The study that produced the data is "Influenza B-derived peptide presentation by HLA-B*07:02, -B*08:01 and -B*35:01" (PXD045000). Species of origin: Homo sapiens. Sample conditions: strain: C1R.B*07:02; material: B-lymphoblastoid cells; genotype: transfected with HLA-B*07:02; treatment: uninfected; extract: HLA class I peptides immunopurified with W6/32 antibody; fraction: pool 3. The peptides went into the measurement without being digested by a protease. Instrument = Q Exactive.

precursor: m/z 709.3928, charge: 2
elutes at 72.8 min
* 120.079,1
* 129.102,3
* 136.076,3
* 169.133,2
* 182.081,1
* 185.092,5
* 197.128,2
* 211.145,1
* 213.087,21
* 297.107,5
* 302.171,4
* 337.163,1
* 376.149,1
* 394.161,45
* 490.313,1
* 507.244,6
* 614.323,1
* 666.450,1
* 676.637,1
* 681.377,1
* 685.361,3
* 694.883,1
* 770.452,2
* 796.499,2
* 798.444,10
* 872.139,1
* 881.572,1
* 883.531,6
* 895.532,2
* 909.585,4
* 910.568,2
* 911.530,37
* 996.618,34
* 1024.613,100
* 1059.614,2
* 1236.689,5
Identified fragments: 182.081 -> y1 +Y | 297.107 -> y2 +D | 394.161 -> y3 +P | 507.244 -> y4 +L | 1059.614 -> y9 | 614.323 -> b6 | 685.361 -> b7 +A | 798.444 -> b8 +L | 911.530 -> b9 +L | 1024.613 -> b10 +L | 1236.689 -> b12 +PD | 376.149 -> y3-H2O | 770.452 -> a8 | 883.531 -> a9 | 996.618 -> a10 | 185.092 -> int PD-CO | 211.145 -> int LP | 213.087 -> int PD | 136.076 -> immonium Y
Proposed sequence: DGSVVRALLLPDY (0.90)
Calculated mass: 1416.7613 Da
Precursor mass error: +6.9 ppm
Share of listed intensity explained: 90%
Bond coverage: 8 of 12
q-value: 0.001
Source protein: Staphylococcal nuclease domain-containing protein 1 (SND1, Q7KZF4)
Residues: 204-216
Species: Homo sapiens
Neutral mass: 1416.771 Da
Residues whose order the peaks leave open: D1-V4, V5-R6